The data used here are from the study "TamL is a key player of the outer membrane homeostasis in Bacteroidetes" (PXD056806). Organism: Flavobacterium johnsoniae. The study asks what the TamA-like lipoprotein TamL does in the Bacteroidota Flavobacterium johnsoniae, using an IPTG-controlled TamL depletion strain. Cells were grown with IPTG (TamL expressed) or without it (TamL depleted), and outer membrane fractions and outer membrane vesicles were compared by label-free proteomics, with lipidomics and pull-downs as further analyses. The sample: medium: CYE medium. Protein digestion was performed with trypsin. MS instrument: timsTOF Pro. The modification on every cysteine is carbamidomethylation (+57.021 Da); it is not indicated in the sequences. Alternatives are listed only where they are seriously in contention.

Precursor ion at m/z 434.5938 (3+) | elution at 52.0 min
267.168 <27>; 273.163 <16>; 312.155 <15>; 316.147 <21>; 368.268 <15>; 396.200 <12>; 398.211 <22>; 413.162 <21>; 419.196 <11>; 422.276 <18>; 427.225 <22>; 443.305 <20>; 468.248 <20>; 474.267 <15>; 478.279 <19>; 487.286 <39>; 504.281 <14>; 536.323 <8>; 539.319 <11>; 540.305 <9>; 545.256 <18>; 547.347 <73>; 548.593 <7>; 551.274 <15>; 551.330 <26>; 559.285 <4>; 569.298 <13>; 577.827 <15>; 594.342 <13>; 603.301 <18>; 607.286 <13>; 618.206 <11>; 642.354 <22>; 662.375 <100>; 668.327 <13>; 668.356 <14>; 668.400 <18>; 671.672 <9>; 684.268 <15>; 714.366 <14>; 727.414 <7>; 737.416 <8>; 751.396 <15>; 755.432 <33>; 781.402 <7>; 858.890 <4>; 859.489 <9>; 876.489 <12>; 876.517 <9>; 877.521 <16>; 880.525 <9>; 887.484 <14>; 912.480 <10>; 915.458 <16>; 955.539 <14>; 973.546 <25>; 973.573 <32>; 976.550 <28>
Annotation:
547.347,y(5)
662.375,y(6) +D
876.517,y(8) +TI
973.546,y(9) +P
487.286,y(9)(2+)
551.330,y(10)(2+) +K
755.432,b(7)
955.539,b(9) +IS
478.279,b(9)(2+)
859.489,y(8)-17
737.416,b(7)-18
540.305,int(PTIDI)
Proposed peptide: ISKPTIDISSLK
Certainty: confident
Elemental formula: C58H104N14O19 | Theoretical neutral mass: 1300.7602 Da | Mass error: -0.5 ppm | Explained intensity: 34% | Measured neutral mass: 1300.760 Da | Order taken from the database: I1-S2, T5-I6, I8-S9, S10-K12